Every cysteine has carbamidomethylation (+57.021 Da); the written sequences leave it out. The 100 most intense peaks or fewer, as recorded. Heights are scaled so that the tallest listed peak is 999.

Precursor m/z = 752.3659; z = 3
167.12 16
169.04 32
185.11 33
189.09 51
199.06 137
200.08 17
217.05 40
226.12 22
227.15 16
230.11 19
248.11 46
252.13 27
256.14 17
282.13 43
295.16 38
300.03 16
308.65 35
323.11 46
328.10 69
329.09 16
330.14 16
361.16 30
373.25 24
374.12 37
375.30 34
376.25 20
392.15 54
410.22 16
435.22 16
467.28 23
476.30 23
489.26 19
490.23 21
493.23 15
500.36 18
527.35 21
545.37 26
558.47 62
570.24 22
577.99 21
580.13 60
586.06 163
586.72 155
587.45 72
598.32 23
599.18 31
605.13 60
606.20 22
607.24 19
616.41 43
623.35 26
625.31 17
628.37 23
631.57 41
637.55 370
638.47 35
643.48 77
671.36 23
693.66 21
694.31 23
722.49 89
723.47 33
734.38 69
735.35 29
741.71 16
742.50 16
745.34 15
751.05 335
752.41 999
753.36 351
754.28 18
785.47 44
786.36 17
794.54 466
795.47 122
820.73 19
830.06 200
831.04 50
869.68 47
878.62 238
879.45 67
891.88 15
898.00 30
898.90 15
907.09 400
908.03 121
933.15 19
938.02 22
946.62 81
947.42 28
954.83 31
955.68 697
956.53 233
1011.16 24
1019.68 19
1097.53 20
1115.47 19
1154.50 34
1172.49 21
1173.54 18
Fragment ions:
955.68 → y20++
794.54 → y16++
907.09 → y19++
637.55 → y20+++
878.62 → y18++
830.06 → y17++
586.06 → y18+++
586.72 → y11++
199.06 → b2-H2O
722.49 → y14++
946.62 → y20-H2O++
643.48 → y12++
328.10 → b3-H2O
558.47 → y10++
605.13 → y19+++
189.09 → a2
282.13 → y2
616.41 → y5
217.05 → b2
185.11 → y1
545.37 → y4
1172.49 → y11
1115.47 → y10
1173.54 → y11 isotope
745.34 → y6
Putative peptide: DTEPGPASGGTLGPSGEEAPR(+10.01)PR(+10.01)
Match confidence: 99%
Modifications: a heavy SILAC label on R21 and a heavy SILAC label on R23; Molecular formula: C80[13C]12H147N21[15N]8O36; Share of listed intensity explained: 47%; Bonds covered: 15 of 22

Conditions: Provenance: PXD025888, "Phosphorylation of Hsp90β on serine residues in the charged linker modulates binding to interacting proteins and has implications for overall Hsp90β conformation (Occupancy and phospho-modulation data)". This one is from Homo sapiens. Source instrument: Orbitrap Fusion. Fragment tolerance: 0.5 m/z.